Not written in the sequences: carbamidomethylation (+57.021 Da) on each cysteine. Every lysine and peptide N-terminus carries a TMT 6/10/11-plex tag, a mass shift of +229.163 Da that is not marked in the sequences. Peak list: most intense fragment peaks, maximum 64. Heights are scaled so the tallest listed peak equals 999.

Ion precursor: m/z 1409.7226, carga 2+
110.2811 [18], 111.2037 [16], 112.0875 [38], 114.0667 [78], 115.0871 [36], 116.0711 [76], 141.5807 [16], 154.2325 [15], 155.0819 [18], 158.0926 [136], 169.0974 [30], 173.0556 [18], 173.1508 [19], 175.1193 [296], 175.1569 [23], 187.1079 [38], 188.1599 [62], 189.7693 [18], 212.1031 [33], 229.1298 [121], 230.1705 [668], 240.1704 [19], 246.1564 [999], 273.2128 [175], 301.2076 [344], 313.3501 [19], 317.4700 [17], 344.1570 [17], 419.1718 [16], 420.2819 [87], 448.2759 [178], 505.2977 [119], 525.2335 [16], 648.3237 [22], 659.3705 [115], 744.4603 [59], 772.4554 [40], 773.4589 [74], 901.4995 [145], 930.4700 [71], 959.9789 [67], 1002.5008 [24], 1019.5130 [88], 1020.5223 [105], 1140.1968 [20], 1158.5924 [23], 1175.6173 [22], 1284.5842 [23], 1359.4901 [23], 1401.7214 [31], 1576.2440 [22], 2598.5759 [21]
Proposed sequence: AFGPGLEPTGCIVDRPAEFTIDAR [90%]
Bonds covered: 10 of 23 | Protein match: Filamin-C (Flnc, Q8VHX6) | Location: 673-696 | Species: Mus musculus | Order not fixed by the main ion series: P4-G5, P8-D14, P16-D22
Ions assigned: 112.09: imm. R-NH3, 155.08: GP internal, 158.09: y1-NH3, 169.10: PA internal, 175.12: y1, 212.10: GPG internal, 229.13: y2-NH3, 230.17: cleaved tag, 246.16: y2, 273.21: a1, 301.21: b1, 344.16: y3-NH3, 420.28: a2, 448.28: b2, 505.30: b3, 659.37: b5, 744.46: a6, 772.46: b6, 901.50: b7, 1019.51: y9, 1020.52: y9 13C, 1158.59: y10-NH3, 1175.62: y10

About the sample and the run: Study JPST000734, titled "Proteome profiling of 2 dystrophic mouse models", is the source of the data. The sample material stems from Mus musculus. Protein digestion was performed with trypsin. Fragmentation was carried out by HCD, with Q Exactive as the instrument.